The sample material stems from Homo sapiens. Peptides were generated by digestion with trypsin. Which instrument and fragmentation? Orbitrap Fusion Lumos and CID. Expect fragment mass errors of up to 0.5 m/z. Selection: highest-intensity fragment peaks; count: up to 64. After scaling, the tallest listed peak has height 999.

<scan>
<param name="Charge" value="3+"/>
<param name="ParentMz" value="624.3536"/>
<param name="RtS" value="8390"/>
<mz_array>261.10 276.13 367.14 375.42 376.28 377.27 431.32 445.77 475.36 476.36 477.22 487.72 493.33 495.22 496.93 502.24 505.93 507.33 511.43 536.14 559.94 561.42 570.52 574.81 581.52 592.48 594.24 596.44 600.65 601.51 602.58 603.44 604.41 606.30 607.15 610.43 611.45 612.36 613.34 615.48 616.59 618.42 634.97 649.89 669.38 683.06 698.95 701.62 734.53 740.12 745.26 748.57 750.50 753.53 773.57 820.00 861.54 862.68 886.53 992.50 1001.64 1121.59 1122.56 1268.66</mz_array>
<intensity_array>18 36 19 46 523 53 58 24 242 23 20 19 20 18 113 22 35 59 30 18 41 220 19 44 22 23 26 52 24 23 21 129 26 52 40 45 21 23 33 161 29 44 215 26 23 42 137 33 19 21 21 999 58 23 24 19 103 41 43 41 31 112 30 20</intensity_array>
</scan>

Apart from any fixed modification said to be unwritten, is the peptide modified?
Yes, the peptide is modified: a TMT 6/10/11-plex tag on the N-terminus and a TMT 6/10/11-plex tag on K12.

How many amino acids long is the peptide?
Number of residues: 12.

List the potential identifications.
(+229.16)-ISGNFLMEFQVK(+229.16) (99%)

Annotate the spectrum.
376.28 y1; 377.27 y1 iso1; 475.36 y2; 476.36 y2 iso1; 496.93 b7++ or y6-H2O++; 505.93 y6++; 561.42 b8++; 603.44 y3; 604.41 y3 iso1; 634.97 b9++; 698.95 b10++; 748.57 b11++; 750.50 y4; 861.54 b6; 862.68 b6 iso1; 1121.59 b8; 1122.56 b8 iso1; 1268.66 b9

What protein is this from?
Poly(A) RNA polymerase, mitochondrial (MTPAP, Q9NVV4), residues 261 to 272.

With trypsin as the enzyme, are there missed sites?
No.

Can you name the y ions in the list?
y1, y2, y3, y4 and y6.